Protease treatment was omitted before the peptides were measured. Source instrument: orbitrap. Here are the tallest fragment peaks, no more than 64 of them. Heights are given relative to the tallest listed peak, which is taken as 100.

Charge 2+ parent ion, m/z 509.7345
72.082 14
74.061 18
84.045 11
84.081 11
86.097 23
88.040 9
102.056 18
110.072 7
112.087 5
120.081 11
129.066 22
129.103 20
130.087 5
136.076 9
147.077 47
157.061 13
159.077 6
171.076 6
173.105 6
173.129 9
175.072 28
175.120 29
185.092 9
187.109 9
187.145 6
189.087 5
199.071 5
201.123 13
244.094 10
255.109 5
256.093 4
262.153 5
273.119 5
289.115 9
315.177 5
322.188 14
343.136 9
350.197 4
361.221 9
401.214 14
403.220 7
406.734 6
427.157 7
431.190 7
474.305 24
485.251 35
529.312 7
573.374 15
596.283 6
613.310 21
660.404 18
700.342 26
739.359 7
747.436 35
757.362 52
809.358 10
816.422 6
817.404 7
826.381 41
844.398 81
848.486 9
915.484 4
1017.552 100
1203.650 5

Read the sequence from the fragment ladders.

The precursor at m/z 509.7345, charge 2+, has a neutral mass of 1017.454 Da.

y series, C-terminal end first, starting from the mass of water plus a proton (19.018):
y1 175.120: +156.102 = R
y2 322.188: +147.068 = F
y3 485.251: +163.063 = Y
y4 613.310: +128.059 = Q
y5 700.342: +87.032 = S
y6 757.362: +57.020 = G
y7 844.398: +87.036 = S
Intact peptide (MH+) less the final y ion: 174.06 = maybe A + C, or S + S; order not shown

Partial sequence: <gap 174.06>SGSQYFR.

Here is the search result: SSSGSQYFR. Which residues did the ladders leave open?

Gap 174.06 -> SS (174.064)
The whole peptide comes to 1017.452 Da, against 1017.454 measured.

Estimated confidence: 0.99
Peak identities: 84.045: imm. Q-NH3, 112.087: imm. R-NH3, 120.081: imm. F, 136.076: imm. Y, 147.077: a2+, 157.061: b2-H2O+, 175.072: b2+, 175.120: y1+, 244.094: b3-H2O+, 255.109: int. GSQ-H2O, 273.119: int. GSQ, 322.188: y2+, 485.251: y3+, 596.283: y4-NH3+, 613.310: y4+, 700.342: y5+, 739.359: y6-H2O+, 757.362: y6+, 826.381: y7-H2O+, 844.398: y7+